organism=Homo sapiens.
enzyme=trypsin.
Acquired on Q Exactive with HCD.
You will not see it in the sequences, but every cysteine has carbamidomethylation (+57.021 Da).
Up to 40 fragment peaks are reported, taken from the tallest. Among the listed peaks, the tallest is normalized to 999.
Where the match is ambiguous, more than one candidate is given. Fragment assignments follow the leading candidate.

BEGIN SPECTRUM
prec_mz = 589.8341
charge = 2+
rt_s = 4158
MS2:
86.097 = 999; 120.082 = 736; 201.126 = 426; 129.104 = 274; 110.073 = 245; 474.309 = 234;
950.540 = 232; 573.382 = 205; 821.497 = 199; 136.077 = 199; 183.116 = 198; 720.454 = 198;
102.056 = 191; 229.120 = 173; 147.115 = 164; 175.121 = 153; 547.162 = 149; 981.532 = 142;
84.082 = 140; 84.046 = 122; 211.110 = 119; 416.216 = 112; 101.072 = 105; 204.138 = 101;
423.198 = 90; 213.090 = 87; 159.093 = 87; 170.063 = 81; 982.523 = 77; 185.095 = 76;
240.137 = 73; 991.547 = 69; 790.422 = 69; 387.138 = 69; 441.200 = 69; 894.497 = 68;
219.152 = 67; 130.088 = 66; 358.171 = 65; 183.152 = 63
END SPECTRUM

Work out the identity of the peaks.
175.121: y1 +R; 474.309: y4 +SLV; 573.382: y5 +V; 720.454: y6 +F; 821.497: y7 +T; 950.540: y8 +E; 229.120: b2 +EV; 211.110: b2-H2O; 441.200: b4-H2O; 102.056: a1; 201.126: a2; 84.046: Imm-E-H2O; 86.097: Imm-L/I; 120.082: Imm-F

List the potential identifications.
{"EVETFVSLVR": "99%"}